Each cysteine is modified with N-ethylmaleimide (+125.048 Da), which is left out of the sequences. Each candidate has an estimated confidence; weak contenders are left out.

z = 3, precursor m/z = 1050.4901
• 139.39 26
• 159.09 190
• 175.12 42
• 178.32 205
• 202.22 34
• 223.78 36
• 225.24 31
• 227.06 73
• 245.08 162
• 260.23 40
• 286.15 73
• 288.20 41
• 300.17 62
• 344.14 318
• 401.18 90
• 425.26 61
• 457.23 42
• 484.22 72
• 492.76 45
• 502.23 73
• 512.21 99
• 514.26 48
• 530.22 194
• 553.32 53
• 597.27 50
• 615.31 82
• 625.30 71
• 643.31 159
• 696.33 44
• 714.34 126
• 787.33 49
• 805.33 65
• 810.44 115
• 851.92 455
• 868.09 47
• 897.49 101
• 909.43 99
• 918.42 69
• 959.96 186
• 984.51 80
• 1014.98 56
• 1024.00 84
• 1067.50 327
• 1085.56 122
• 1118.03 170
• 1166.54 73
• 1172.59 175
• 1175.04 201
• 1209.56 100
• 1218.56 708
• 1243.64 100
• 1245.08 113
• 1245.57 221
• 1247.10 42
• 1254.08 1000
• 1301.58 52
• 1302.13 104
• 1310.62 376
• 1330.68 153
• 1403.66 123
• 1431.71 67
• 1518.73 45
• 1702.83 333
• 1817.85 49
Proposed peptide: EDVWLASNTSQTDPSSTSASTSSGSIQHIR
Probability correct: 99%
Lower-ranked matches: none
PTMs: none
Molecular formula: C129H205N39O53
Error: -1.9 ppm
Share of listed intensity explained: 90%
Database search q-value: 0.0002
Observed mass: 3148.448 Da
Residues whose order the peaks leave open: E1-D2, P14-S15, G24-I26
Matched peaks:
• 139.39 26 <?>
• 159.09 190 <imm(W)>
• 175.12 42 <y1>
• 178.32 205 <?>
• 202.22 34 <?>
• 223.78 36 <?>
• 225.24 31 <?>
• 227.06 73 <b2-H2O>
• 245.08 162 <b2>
• 260.23 40 <?>
• 286.15 73 <int VW>
• 288.20 41 <y2>
• 300.17 62 <int WL>
• 344.14 318 <b3>
• 401.18 90 <int DVW>
• 425.26 61 <y3>
• 457.23 42 <?>
• 484.22 72 <?>
• 492.76 45 <y9++>
• 502.23 73 <a4>
• 512.21 99 <b4-H2O>
• 514.26 48 <?>
• 530.22 194 <b4>
• 553.32 53 <y4>
• 597.27 50 <?>
• 615.31 82 <a5>
• 625.30 71 <b5-H2O>
• 643.31 159 <b5>
• 696.33 44 <b6-H2O>
• 714.34 126 <b6>
• 787.33 49 <?>
• 805.33 65 <?>
• 810.44 115 <y7>
• 851.92 455 <y17++>
• 868.09 47 <?>
• 897.49 101 <y8>
• 909.43 99 <y18++>
• 918.42 69 <?>
• 959.96 186 <y19++>
• 984.51 80 <y9>
• 1014.98 56 <y20-H2O++>
• 1024.00 84 <y20++>
• 1067.50 327 <y21++>
• 1085.56 122 <y10>
• 1118.03 170 <y22++>
• 1166.54 73 <y23-NH3++>
• 1172.59 175 <y11>
• 1175.04 201 <y23++>
• 1209.56 100 <y24-H2O++>
• 1218.56 708 <y24++>
• 1243.64 100 <y12>
• 1245.08 113 <y25-H2O++>
• 1245.57 221 <y25-NH3++>
• 1247.10 42 <?>
• 1254.08 1000 <y25++>
• 1301.58 52 <?>
• 1302.13 104 <y26-NH3++>
• 1310.62 376 <y26++>
• 1330.68 153 <y13>
• 1403.66 123 <y27++>
• 1431.71 67 <y14>
• 1518.73 45 <y15>
• 1702.83 333 <y17>
• 1817.85 49 <y18>

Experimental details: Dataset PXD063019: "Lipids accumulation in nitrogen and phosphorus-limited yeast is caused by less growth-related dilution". Species listed for the study: Yarrowia lipolytica and Rhodotorula toruloides. The sample: strain: IFO0880; material: cells; method: label-free data-dependent acquisition, Orbitrap Fusion Lumos. Enzyme used for proteolysis: trypsin. MS2 fragmentation method: HCD.